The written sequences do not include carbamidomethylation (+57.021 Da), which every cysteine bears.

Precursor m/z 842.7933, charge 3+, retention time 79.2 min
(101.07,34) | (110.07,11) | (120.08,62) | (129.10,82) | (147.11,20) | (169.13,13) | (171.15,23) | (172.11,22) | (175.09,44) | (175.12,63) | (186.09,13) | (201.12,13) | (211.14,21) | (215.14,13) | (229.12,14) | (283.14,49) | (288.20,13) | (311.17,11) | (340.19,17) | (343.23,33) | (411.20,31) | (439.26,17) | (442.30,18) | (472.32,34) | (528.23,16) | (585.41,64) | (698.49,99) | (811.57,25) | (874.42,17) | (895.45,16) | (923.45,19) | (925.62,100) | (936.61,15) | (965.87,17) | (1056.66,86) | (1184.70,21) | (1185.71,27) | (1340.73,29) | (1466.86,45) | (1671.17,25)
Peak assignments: 175.12 = y1 +R | 288.20 = y2 +L | 472.32 = y4 +AL | 585.41 = y5 +L | 698.49 = y6 +L | 811.57 = y7 +L | 925.62 = y8 +N | 1056.66 = y9 +M | 1184.70 = y10 +Q | 1466.86 = y13 +PGQ | 874.42 = b8 | 311.17 = b3-H2O | 186.09 = int(GQ) | 201.12 = int(TV) | 229.12 = int(VE) | 283.14 = int(PGQ) | 411.20 = int(PGQQ) | 101.07 = immonium Q
Candidates, best first:
1) EAKVETDTVSPGQQMNLLLALLR - 0.99
Precursor error: +2.3 ppm | Bonds covered: 11 of 22 | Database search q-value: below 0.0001 | Source protein: Tetratricopeptide repeat protein (FUT82_15070, A0A0B7GWD4) | Residues: 649-671 | Residues the ladder does not order: E1-T8, V9-S10, P11-Q13, A20-L21

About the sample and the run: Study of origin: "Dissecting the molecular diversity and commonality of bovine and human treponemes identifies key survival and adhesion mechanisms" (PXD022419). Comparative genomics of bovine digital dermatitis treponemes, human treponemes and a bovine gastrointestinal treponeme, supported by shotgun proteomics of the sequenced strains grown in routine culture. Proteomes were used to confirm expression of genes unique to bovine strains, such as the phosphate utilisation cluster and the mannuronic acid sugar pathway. Cleavage enzyme: trypsin. The measurements were made on Q Exactive.